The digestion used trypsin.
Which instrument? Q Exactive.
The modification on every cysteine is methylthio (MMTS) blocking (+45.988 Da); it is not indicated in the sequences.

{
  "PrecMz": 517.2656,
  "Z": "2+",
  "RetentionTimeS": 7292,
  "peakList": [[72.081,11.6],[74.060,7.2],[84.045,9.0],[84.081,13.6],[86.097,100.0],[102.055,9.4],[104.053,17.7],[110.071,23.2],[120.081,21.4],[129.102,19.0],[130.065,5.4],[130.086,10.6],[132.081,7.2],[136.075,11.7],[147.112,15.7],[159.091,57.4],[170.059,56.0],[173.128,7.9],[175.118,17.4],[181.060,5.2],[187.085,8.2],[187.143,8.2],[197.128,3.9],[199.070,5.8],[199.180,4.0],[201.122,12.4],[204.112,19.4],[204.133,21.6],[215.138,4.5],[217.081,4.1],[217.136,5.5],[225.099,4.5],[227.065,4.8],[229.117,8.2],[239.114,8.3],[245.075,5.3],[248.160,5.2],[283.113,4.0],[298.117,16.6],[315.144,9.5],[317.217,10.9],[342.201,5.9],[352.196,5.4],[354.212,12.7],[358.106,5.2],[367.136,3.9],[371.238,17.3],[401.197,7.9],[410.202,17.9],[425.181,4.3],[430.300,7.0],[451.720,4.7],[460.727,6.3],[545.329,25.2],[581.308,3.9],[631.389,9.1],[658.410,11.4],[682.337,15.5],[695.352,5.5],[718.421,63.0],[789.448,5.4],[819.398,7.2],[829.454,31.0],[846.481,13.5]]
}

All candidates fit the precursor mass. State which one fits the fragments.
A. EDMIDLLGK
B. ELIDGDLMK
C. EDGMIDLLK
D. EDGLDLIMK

A. Totals of matched b and y ions: 8 for A, 1 for B, 3 for C and 3 for D.

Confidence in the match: 99%
Annotated peaks:
- y1+, 147.112
- y2+, 204.133
- y3+, 317.217
- y4+, 430.300
- y5+, 545.329
- y6+, 658.410
- y7+, 789.448
- b2+, 245.075
- y1-H2O+, 129.102
- y1-NH3+, 130.086
- b2-H2O+, 227.065
- b3-H2O+, 358.106
- a1+, 102.055
- a2+, 217.081
- internal IDL, 342.201
- E-H2O immonium, 84.045
- K-NH3 immonium, 84.081
- L/I immonium, 86.097
- M immonium, 104.053